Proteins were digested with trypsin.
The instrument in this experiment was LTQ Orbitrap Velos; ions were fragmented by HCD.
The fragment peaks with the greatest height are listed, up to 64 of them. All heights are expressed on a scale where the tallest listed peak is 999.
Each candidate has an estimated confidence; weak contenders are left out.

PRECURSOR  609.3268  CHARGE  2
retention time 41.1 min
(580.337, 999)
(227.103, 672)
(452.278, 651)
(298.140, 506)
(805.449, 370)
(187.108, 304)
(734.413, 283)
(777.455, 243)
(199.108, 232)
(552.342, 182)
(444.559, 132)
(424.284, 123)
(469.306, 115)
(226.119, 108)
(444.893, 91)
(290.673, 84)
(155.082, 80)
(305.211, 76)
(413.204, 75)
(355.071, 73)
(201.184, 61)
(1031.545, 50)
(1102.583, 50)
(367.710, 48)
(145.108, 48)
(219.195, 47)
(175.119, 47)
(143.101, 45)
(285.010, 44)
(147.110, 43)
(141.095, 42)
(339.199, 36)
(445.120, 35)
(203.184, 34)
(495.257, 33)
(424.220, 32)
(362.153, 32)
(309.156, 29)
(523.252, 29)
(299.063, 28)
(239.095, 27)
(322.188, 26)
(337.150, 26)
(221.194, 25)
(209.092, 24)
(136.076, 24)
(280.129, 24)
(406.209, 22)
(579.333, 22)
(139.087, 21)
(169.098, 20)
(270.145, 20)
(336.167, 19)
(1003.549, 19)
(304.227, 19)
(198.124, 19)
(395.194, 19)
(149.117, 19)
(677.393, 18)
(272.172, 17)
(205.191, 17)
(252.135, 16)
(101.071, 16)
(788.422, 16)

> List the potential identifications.
1. (itraq8)-FQPGAPEAP, 99%

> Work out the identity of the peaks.
101.071 → imm(Q)
155.082 → internal-PG
169.098 → y2-H2O
187.108 → y2
198.124 → internal-QP-CO
199.108 → internal-PE-CO
209.092 → internal-PE-H2O
226.119 → internal-QP
227.103 → internal-PE
298.140 → y3-H2O
305.211 → intact tag
395.194 → y4-H2O
413.204 → y4
424.284 → a1
452.278 → b1
523.252 → y6-H2O
552.342 → a2
580.337 → b2
677.393 → b3
734.413 → b4
777.455 → a5
788.422 → b5-NH3
805.449 → b5
1003.549 → a7
1031.545 → b7
1102.583 → b8

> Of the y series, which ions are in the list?
y2 and y4.

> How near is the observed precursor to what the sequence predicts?
The calculated m/z comes out at 609.3270, for an error of -0.4 ppm.